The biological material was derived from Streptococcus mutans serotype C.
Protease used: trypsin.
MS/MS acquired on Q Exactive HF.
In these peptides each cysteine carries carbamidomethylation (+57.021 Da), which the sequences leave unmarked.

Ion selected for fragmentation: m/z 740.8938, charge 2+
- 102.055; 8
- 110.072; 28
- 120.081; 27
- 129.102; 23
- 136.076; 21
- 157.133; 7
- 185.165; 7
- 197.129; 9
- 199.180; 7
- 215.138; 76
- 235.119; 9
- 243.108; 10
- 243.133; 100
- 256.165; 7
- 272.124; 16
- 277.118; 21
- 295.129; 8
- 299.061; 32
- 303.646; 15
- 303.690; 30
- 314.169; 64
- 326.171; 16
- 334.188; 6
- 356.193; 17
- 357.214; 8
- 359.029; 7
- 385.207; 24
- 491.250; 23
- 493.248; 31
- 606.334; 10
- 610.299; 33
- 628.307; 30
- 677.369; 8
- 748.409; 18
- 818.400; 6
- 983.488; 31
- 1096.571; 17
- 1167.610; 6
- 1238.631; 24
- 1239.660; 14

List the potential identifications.
LEAAINQIHPVEF 99%

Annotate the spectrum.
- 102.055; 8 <imm. E>
- 110.072; 28 <imm. H>
- 120.081; 27 <imm. F>
- 129.102; 23 <none>
- 136.076; 21 <none>
- 157.133; 7 <none>
- 185.165; 7 <none>
- 197.129; 9 <int(PV)>
- 199.180; 7 <none>
- 215.138; 76 <a2>
- 235.119; 9 <int(HP)>
- 243.108; 10 <int(NQ)>
- 243.133; 100 <b2>
- 256.165; 7 <int(AAI)>
- 272.124; 16 <int(EAA)>
- 277.118; 21 <y2-H2O>
- 295.129; 8 <y2>
- 299.061; 32 <none>
- 303.646; 15 <none>
- 303.690; 30 <none>
- 314.169; 64 <b3>
- 326.171; 16 <int(PVE)>
- 334.188; 6 <int(HPV)>
- 356.193; 17 <int(INQ)>
- 357.214; 8 <a4>
- 359.029; 7 <none>
- 385.207; 24 <b4>
- 491.250; 23 <y4>
- 493.248; 31 <int(NQIH)>
- 606.334; 10 <none>
- 610.299; 33 <y5-H2O>
- 628.307; 30 <y5>
- 677.369; 8 <none>
- 748.409; 18 <none>
- 818.400; 6 <none>
- 983.488; 31 <y8>
- 1096.571; 17 <y9>
- 1167.610; 6 <y10>
- 1238.631; 24 <y11>
- 1239.660; 14 <none>

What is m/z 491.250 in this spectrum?
The m/z 491.250 peak is y4, meaning the last 4 residues (PVEF), charge 1+.

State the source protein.
Gamma-glutamyl phosphate reductase (proA, Q8DVM9), residues 275 to 287.

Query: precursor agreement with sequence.
Error +0.6 ppm vs. calculated m/z 740.8934.

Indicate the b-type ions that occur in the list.
b2, b3 and b4.